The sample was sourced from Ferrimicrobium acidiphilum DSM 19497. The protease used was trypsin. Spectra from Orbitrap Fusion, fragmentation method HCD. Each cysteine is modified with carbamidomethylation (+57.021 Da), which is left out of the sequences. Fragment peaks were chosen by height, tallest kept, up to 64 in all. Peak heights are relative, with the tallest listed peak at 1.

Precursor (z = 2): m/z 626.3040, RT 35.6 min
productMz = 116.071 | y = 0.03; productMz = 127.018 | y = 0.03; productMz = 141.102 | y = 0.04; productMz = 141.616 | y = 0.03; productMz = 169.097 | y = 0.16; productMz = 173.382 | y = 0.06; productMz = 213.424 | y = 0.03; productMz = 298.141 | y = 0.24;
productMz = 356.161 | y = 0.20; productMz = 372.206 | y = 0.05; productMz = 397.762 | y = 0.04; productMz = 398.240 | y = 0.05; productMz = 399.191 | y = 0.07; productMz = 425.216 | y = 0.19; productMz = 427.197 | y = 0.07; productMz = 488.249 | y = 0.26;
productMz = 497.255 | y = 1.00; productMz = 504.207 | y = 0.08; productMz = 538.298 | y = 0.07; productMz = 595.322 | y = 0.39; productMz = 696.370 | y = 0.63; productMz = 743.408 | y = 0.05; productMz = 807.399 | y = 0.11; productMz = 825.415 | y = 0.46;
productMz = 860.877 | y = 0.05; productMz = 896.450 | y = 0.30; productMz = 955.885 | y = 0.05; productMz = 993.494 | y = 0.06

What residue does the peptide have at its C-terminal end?
It is arginine (R).

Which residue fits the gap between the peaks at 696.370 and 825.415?
They sit 129.045 apart, and that matches glutamate (E) (residue mass 129.043).

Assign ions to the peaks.
y3 +YSR 425.216
y4 +I 538.298
y5 +G 595.322
y6 +T 696.370
y7 +E 825.415
y8 +A 896.450
y9 +P 993.494
y9++ 497.255
b3 +[Gln->pyro-Glu]-QFP 356.161
b4 +A 427.197
y7-H2O 807.399
y9-H2O++ 488.249
int. PA-CO 141.102
int. PA 169.097
int. PAE 298.141
int. PAET 399.191

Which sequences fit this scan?
- [Gln->pyro-Glu]-QFPAETGIYSR (99%)

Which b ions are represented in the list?
b3 and b4.

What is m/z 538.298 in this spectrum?
m/z 538.298, ion y4, the last 4 residues (IYSR), charge 1+.